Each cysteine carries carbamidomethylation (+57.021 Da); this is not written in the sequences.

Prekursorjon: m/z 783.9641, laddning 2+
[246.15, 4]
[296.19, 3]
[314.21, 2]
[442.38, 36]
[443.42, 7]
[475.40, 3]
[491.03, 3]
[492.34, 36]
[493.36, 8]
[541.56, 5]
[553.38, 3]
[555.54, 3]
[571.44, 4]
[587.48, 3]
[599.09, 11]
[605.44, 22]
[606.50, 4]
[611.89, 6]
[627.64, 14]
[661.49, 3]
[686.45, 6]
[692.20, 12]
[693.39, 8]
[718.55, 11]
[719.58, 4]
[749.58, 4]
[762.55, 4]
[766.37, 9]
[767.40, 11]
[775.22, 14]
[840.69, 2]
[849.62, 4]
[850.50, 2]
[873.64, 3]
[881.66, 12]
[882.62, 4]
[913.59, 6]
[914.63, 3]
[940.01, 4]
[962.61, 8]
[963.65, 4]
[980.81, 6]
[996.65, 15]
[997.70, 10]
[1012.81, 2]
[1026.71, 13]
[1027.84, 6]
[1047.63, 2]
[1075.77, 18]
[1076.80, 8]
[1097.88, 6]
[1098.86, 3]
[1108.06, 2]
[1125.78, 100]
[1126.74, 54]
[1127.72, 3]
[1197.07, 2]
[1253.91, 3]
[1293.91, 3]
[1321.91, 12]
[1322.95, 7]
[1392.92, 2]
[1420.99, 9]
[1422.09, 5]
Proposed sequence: IAADTDRGLLVPVVK
Estimated confidence: 0.99
Alternative assignments: none
Modifications: none | Elemental formula: C70H123N19O21 | Theoretical neutral mass: 1565.9141 Da | Explained intensity: 53% | Bond coverage: 8 of 14 | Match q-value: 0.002 | Peptide ends: one end was not made by the enzyme | Residues the ladder does not order: I1-A2, A3-D4, T5-D6, R7-L9, P12-V13
Identified fragments: y(4)+ 442.38, y(5)+ +V 541.56, y(9)+ 980.81, y(9)++ 491.03, y(11)++ +TD 599.09, y(13)++ +AD 692.20, b(6)+ 587.48, b(9)+ +RGL 913.59, b(10)+ +L 1026.71, b(11)+ +V 1125.78, b(13)+ +PV 1321.91, b(14)+ +V 1420.99, y(14)-H2O++ 718.55, a(14)+ 1392.92, p-H2O++ 775.22, y(4)+ M+1 443.42, b(9)+ M+1 914.63, b(10)+ M+1 1027.84, b(11)+ M+1 1126.74, b(13)+ M+1 1322.95, b(14)+ M+1 1422.09

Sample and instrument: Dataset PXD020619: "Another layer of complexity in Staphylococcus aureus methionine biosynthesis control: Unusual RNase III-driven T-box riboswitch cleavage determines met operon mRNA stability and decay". Origin (species): Staphylococcus aureus subsp. aureus str. Newman. The sample: strain: Newman; material: cells; medium: chemically defined medium without methionine; treatment: methionine addition after methionine deprivation; dose: 10 mM methionine. The protease used was trypsin. MS2 resolution: low (0.5 m/z tolerance).